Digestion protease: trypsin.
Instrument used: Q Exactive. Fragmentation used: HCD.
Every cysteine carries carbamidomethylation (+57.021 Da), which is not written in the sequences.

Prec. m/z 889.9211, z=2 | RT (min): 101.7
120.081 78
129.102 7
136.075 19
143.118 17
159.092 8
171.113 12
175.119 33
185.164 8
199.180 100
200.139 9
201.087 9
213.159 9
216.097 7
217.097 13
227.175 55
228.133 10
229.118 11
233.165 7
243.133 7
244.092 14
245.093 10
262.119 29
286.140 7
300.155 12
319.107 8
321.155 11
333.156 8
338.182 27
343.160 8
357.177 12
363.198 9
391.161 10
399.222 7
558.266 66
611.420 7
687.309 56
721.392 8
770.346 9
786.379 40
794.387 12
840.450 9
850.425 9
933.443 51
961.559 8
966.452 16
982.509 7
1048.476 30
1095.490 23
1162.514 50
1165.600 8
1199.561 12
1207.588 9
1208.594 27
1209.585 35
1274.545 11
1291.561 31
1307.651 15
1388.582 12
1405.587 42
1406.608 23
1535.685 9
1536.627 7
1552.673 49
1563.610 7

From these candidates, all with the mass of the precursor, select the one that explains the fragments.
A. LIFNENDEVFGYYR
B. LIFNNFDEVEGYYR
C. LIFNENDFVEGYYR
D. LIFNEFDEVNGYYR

Pick C, LIFNENDFVEGYYR.

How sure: secure
Peak labels:
120.08  immonium F
136.08  immonium Y
175.12  y1
199.18  a2
216.10  internal NE-CO
227.18  b2
229.12  internal VE
244.09  internal NE
262.12  internal FN
286.14  internal VEG
321.16  y2-NH3
338.18  y2
391.16  internal FNE
558.27  y4
687.31  y5
786.38  y6
933.44  y7
1048.48  y8
1162.51  y9
1291.56  y10
1388.58  y11-NH3
1405.59  y11
1552.67  y12